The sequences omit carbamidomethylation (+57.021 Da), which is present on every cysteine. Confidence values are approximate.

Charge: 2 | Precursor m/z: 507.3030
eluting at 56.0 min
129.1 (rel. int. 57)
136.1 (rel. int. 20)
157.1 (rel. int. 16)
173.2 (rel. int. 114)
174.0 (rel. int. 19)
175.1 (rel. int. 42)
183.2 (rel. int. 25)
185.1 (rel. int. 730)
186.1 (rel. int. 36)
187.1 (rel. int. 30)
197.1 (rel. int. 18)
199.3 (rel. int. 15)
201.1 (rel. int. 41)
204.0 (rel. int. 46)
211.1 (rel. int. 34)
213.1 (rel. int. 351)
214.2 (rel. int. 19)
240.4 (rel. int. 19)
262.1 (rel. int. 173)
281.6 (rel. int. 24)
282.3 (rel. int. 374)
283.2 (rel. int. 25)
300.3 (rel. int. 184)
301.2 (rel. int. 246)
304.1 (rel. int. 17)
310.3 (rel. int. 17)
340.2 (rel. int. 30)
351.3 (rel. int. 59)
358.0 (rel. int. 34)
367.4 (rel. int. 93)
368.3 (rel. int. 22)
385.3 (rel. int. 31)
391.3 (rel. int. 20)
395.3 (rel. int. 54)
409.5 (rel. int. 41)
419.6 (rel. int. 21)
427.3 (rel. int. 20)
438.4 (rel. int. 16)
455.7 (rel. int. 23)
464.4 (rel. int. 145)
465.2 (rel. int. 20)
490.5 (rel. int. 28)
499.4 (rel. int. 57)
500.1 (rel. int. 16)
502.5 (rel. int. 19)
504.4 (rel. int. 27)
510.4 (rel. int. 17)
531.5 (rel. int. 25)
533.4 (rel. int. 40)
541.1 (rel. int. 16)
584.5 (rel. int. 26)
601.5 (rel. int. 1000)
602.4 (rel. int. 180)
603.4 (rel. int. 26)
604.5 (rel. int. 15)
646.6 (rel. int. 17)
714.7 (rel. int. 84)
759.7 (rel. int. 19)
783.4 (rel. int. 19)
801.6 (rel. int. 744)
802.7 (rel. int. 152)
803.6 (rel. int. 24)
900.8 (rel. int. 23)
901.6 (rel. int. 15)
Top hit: LVSIPLESR [secure, 99%]
Modifications: none | Calculated monoisotopic mass: 1012.5917 Da | Intensity explained: 74% | From protein: N-acetyl-gamma-glutamyl-phosphate reductase (argC, A0A1S1P5A1) | Precursor neutral mass: 1012.591 Da | Order not fixed by the main ion series: L6-E7
Matched peaks:
601.5	y(5)
801.6	y(7)
185.1	a(2)
282.3	b(3)-18
213.1	b(2)
301.2	y(5)^2
300.3	b(3)
602.4	y(5) 13C
262.1	y(2)
802.7	y(7) 13C
714.7	y(6)
395.3	b(4)-18
175.1	y(1)
504.4	y(4)
900.8	y(8)
901.6	y(8) 13C

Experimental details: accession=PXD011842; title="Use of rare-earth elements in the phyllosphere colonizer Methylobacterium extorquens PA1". Origin (species): Methylorubrum extorquens PA1. Recorded for this sample: strain: PA1; material: bacterial cells. Proteolysis: trypsin. MS/MS on Orbitrap Fusion, fragmentation by HCD. Fragment tolerance: 0.5 m/z.